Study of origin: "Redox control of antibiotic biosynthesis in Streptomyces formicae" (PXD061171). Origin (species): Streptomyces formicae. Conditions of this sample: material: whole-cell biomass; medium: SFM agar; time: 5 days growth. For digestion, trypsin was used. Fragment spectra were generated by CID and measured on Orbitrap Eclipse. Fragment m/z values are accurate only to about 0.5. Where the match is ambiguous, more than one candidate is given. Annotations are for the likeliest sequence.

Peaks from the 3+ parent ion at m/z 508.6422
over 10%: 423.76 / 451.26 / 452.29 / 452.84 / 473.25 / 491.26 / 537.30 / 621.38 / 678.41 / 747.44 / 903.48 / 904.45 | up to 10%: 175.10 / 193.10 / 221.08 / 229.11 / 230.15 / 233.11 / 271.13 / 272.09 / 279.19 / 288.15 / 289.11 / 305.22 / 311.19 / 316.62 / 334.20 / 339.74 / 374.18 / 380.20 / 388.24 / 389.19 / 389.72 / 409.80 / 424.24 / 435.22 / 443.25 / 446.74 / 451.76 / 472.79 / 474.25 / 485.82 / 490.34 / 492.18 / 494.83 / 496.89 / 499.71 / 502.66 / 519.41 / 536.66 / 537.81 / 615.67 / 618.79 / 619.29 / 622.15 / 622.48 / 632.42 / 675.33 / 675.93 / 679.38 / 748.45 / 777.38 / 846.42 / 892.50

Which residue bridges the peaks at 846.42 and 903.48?
The observed gap, 57.06, agrees with the residue mass of glycine (G), 57.02.

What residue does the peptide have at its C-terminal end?
Arginine (R).

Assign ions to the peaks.
  452.29 b6(2+)
  678.41 y6
  903.48 b6
  423.76 b5(2+)
  537.30 b8(2+)
  747.44 b4
  451.26 y3
  621.38 y5
  491.26 y4-NH3 or a2
  904.45 b6 isotope
  679.38 y6 isotope
  175.10 y1
  748.45 b4 isotope
  271.13 y2-NH3
  519.41 b2
  389.19 y7(2+)
  288.15 y2
  339.74 y6(2+)
  632.42 b3
  446.74 y8(2+)
  846.42 b5
  892.50 y8
  777.38 y7
  311.19 y5(2+)

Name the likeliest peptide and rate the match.
1) [TMTpro]-TLLDVGLGYLR	near certain, 99%

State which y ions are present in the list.
y1, y2, y3, y5, y6, y7 and y8.